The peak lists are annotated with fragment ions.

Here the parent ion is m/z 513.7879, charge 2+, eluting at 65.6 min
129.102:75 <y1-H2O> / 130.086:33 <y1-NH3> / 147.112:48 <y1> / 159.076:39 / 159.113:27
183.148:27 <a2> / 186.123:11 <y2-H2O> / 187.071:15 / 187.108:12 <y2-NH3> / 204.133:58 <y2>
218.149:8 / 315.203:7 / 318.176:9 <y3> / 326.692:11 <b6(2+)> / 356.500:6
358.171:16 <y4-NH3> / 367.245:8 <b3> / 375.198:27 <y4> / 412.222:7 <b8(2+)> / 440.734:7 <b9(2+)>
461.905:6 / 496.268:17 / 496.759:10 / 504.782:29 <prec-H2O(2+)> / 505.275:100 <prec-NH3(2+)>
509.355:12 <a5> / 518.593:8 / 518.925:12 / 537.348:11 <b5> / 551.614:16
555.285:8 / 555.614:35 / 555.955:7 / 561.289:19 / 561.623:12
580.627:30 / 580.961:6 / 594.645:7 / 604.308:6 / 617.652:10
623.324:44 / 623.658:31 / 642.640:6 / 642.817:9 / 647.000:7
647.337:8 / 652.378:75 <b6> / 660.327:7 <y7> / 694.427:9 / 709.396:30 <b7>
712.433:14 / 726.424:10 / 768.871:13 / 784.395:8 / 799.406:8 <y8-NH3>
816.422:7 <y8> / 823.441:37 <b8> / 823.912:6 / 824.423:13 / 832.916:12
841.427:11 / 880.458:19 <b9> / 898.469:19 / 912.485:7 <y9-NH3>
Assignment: PIRGIDGNGK, probability 0.99
PTMs: none
Calculated mass: 1025.5618 Da
Precursor error: -0.5 ppm
Explained intensity: 57%
Cleavages seen: 7 of 9
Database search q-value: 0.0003

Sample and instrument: Proteins were proteolysed with trypsin. Instrument = Orbitrap Exploris 480; fragmentation = HCD.